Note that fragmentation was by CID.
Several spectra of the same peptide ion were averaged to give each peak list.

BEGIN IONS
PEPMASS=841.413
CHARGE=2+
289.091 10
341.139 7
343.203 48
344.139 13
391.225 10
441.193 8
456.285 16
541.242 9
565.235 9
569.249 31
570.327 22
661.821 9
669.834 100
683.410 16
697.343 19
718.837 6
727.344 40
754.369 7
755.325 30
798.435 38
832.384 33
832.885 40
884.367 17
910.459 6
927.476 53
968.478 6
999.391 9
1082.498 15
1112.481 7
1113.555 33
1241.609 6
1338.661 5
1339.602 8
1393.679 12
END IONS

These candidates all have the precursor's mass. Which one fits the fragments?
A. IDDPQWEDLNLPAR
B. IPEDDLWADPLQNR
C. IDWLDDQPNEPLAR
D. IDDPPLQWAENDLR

Option: A; peptide: IDDPQWEDLNLPAR. b and y ions matched to peaks: 19 for A, 1 for B, 2 for C and 6 for D.

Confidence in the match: 99%
What each peak is: 343.203 y3; 456.285 y4; 570.327 y5; 683.410 y6; 798.435 y7; 927.476 y8; 1113.555 y9; 1241.609 y10; 1338.661 y11; 669.834 y11(2+); 727.344 y12(2+); 344.139 b3; 441.193 b4; 569.249 b5; 755.325 b6; 884.367 b7; 999.391 b8; 1112.481 b9; 1339.602 b11; 718.837 y12-NH3(2+); 832.885 precursor-NH3(2+); 341.139 internal-DPQ